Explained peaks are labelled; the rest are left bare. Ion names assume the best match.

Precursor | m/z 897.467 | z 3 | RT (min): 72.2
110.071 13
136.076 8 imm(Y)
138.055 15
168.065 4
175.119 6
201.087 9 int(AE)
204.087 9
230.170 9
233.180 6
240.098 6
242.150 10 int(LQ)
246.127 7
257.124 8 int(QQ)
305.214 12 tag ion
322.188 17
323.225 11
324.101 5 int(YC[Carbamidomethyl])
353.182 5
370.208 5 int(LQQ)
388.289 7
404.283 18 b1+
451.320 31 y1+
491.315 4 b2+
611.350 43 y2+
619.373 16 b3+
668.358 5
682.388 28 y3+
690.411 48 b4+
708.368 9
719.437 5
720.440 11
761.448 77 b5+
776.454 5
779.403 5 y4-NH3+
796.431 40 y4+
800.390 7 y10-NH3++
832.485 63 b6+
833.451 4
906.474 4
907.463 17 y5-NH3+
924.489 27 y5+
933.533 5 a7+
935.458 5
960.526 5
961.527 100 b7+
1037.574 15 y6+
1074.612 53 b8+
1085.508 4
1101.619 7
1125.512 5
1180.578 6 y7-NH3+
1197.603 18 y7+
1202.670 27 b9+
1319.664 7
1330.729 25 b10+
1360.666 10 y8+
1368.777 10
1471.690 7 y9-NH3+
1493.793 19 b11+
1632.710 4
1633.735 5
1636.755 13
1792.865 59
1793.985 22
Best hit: [TMTpro]-VSQAAAELQQYC[Carbamidomethyl]IQNAC[Carbamidomethyl]K[TMTpro] (confident, 99%)
Elemental formula: C102[13C]14H190N28[15N]4O36S2
Calculated mass: 2689.3813 Da
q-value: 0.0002
Measured neutral mass: 2689.379 Da
Order not fixed by the main ion series: none

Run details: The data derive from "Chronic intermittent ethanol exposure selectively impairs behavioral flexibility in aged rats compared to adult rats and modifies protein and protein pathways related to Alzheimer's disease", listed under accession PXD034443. Sample organism: Rattus norvegicus. Sample conditions: material: hippocampus; time: aged (70 weeks old at start); tmt mix: ethanol gavage and water gavage rats; fraction: 17. Peptides were generated by digestion with trypsin. Instrument = Q Exactive HF.